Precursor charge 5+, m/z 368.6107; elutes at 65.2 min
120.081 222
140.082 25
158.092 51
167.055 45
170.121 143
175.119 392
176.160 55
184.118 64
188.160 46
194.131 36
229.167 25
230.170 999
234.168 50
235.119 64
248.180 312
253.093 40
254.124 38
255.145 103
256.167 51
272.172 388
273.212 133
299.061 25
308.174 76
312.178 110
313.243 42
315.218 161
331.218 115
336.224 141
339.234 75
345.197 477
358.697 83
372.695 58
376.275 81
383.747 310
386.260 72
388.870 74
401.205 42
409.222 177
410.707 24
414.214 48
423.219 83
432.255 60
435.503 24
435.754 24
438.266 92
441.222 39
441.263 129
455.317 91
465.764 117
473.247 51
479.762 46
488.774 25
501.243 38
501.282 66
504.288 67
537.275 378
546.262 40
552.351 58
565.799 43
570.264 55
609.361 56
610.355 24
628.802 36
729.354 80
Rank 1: [TMT6plex]-DNRETLDHK[TMT6plex]PR 0.99
Modifications: a TMT 6/10/11-plex tag on the N-terminus and a TMT 6/10/11-plex tag on K9
Molecular formula: C72[13C]8H133N23[15N]2O24
Monoisotopic mass: 1838.0164 Da
Error: +0.4 ppm
Matched intensity: 54%
Source protein: Dolichyl-diphosphooligosaccharide--protein glycosyltransferase subunit STT3B (STT3B, Q8TCJ2)
Species: Homo sapiens
Cleavage: one end was not made by the enzyme
Order taken from the database: N2-R3
Fragment matches: 230.170 whole tag | 345.197 b1 | 175.119 y1 | 272.172 y2 | 537.275 b7++ | 383.747 y4++ | 315.218 y3++ | 441.263 y5++ | 255.145 y2-NH3 | 423.219 b5++ | 308.174 b3++ | 432.255 y5-H2O++ | 372.695 b4++ | 256.167 y4+++ | 158.092 y1-NH3 | 414.214 b5-H2O++ | 479.762 b6++ | 501.243 int(NRET) | 610.355 int(DHK[TMT6plex])

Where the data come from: Source species: Homo sapiens. Experimental condition: material: lung tissue; clinical group: never-smoker lung adenocarcinoma without EGFR or ALK alteration; extract: tryptic peptides, high-pH reversed-phase fraction, global proteome; fraction: 3. The proteins had been digested by trypsin. These are HCD spectra acquired on Q Exactive.